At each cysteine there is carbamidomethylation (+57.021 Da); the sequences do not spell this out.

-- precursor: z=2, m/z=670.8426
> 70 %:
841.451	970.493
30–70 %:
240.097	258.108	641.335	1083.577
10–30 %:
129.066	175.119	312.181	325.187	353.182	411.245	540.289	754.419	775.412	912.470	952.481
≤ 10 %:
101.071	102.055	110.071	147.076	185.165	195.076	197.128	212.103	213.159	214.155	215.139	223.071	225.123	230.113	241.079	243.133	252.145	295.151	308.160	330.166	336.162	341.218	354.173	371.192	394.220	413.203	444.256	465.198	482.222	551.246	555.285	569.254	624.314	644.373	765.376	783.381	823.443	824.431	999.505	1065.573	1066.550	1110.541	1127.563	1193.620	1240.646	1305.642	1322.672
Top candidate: EQIESLTEVHR, confident, 99%
Calculated mass: 1339.6732 Da; Precursor mass error: -1.9 ppm; Share of listed intensity explained: 80%; Backbone bonds with an ion: 9 of 10; Neutral mass: 1339.671 Da
Fragment matches:
101.071,imm. Q
102.055,a1
110.071,imm. H
175.119,y1
197.128,int(LT-H2O)
215.139,int(LT)
225.123,int(IE-H2O)
230.113,a2
240.097,b2-H2O
241.079,b2-NH3
243.133,int(IE)
258.108,b2
295.151,y2-NH3
312.181,y2
330.166,int(IES)
353.182,b3-H2O
371.192,b3
394.220,y3-NH3
411.245,y3
482.222,b4-H2O
540.289,y4
569.254,b5-H2O
624.314,y5-NH3
641.335,y5
754.419,y6
783.381,b7-H2O
823.443,y7-H2O
824.431,y7-NH3
841.451,y7
952.481,y8-H2O
970.493,y8
1065.573,y9-H2O
1066.550,y9-NH3
1083.577,y9
1193.620,y10-H2O

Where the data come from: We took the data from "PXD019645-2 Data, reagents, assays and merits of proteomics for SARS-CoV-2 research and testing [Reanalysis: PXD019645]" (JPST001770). Digest: trypsin. Measurements were performed with Orbitrap Fusion Lumos as the instrument.